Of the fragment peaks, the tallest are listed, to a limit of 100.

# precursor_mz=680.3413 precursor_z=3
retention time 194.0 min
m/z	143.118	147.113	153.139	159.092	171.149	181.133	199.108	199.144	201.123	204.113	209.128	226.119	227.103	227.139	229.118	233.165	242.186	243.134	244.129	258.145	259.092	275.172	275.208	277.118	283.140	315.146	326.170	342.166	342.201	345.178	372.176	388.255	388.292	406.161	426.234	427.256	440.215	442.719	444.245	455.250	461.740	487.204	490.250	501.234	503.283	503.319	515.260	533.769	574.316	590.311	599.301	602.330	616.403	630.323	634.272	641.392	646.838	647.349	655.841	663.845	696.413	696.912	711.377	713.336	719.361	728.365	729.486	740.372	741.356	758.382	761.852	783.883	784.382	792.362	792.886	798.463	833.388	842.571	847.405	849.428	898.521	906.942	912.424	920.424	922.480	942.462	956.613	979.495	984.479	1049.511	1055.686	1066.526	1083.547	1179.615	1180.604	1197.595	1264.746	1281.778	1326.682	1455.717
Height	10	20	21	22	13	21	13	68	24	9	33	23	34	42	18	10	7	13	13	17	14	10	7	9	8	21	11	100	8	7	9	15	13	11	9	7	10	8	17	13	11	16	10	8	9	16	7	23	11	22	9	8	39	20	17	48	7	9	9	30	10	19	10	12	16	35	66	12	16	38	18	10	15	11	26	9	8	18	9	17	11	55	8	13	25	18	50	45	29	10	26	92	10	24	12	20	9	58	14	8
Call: (ac)-LADLEEFISGPNHADIQK (prob. 80%)
Observed mass: 2038.002 Da
Peak assignments: 147.11 -> y1+ | 199.14 -> a2+ | 201.12 -> int. IS | 209.13 -> b2-H2O+ | 227.14 -> b2+ | 229.12 -> int. DL | 243.13 -> int. LE | 258.15 -> y2-NH3+ | 259.09 -> int. EE | 275.17 -> y2+ | 277.12 -> int. EF | 342.17 -> b3+ | 372.18 -> int. LEE | 388.26 -> y3+ | 406.16 -> int. EEF | 427.26 -> a4+ | 455.25 -> b4+ | 461.74 -> y8++ | 487.20 -> int. DLEE | 490.25 -> y9++ | 503.28 -> y4+ | 533.77 -> y10++ | 574.32 -> y5+ | 590.31 -> y11++ | 663.85 -> y12++ | 711.38 -> y6+ | 713.34 -> b6+ | 719.36 -> y13-H2O++ | 728.37 -> y13++ | 783.88 -> y14-H2O++ | 784.38 -> y14-H2O++ isotope | 792.89 -> y14++ | 849.43 -> y15++ | 906.94 -> y16++ | 922.48 -> y8+ | 942.46 -> y17++ | 979.50 -> y9+ | 1049.51 -> y10-NH3+ | 1066.53 -> y10+ | 1179.62 -> y11+ | 1326.68 -> y12+ | 1455.72 -> y13+

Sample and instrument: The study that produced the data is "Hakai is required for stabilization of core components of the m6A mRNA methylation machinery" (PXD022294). Sample organism: Drosophila melanogaster. Proteolysis: trypsin. Instrument = Q Exactive Plus; fragmentation = HCD.